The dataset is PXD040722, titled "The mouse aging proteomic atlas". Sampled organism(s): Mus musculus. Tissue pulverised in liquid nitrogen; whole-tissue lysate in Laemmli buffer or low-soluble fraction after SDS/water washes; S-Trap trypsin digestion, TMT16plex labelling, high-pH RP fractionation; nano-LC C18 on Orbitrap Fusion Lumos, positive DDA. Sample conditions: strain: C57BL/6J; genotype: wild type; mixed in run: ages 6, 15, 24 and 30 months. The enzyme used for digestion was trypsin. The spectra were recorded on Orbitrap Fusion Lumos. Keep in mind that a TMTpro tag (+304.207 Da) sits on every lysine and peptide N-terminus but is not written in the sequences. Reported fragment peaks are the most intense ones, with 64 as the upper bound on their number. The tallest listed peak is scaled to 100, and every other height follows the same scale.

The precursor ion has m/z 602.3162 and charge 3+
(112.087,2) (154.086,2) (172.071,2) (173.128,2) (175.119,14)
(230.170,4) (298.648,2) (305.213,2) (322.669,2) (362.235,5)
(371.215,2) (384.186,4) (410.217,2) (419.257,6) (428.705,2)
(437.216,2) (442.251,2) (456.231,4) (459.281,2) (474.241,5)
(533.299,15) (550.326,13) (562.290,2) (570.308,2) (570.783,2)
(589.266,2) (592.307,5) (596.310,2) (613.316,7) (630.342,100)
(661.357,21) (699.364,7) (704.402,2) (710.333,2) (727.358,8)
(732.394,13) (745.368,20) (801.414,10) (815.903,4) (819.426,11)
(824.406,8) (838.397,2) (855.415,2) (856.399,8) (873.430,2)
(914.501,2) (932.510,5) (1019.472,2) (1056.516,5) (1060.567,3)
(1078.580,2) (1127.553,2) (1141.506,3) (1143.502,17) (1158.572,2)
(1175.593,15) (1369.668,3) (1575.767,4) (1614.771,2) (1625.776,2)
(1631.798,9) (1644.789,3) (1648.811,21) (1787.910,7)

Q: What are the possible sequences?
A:
1. GGNQASLQN[+0.9840]GNAGRR (prob. 0.99)

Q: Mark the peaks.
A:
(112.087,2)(imm(R-NH3)) (154.086,2)(?) (172.071,2)(int. GN) (173.128,2)(?) (175.119,14)(y1)
(230.170,4)(?) (298.648,2)(?) (305.213,2)(intact tag) (322.669,2)(?) (362.235,5)(b1)
(371.215,2)(y3-NH3) (384.186,4)(?) (410.217,2)(?) (419.257,6)(b2) (428.705,2)(y8-NH3^2+)
(437.216,2)(y8^2+) (442.251,2)(y4-NH3) (456.231,4)(?) (459.281,2)(y4) (474.241,5)(?)
(533.299,15)(b3) (550.326,13)(?) (562.290,2)(?) (570.308,2)(?) (570.783,2)(?)
(589.266,2)(?) (592.307,5)(?) (596.310,2)(precursor-H2O^3+) (613.316,7)(y6-NH3) (630.342,100)(y6)
(661.357,21)(b4) (699.364,7)(?) (704.402,2)(a5) (710.333,2)(?) (727.358,8)(?)
(732.394,13)(b5) (745.368,20)(y7) (801.414,10)(b6-H2O) (815.903,4)(?) (819.426,11)(b6)
(824.406,8)(?) (838.397,2)(?) (855.415,2)(?) (856.399,8)(y8-NH3) (873.430,2)(y8)
(914.501,2)(b7-H2O) (932.510,5)(b7) (1019.472,2)(?) (1056.516,5)(y10-NH3) (1060.567,3)(b8)
(1078.580,2)(?) (1127.553,2)(y11-NH3) (1141.506,3)(?) (1143.502,17)(?) (1158.572,2)(b9-NH3)
(1175.593,15)(b9) (1369.668,3)(?) (1575.767,4)(?) (1614.771,2)(?) (1625.776,2)(?)
(1631.798,9)(?) (1644.789,3)(?) (1648.811,21)(?) (1787.910,7)(?)

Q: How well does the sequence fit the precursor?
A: The calculated value is m/z 602.3160, and the resulting error is +0.4 ppm.

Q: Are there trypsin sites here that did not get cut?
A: n = 1; after R14.

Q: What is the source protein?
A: Extracellular superoxide dismutase [Cu-Zn] (Sod3, O09164), residues 204 to 218.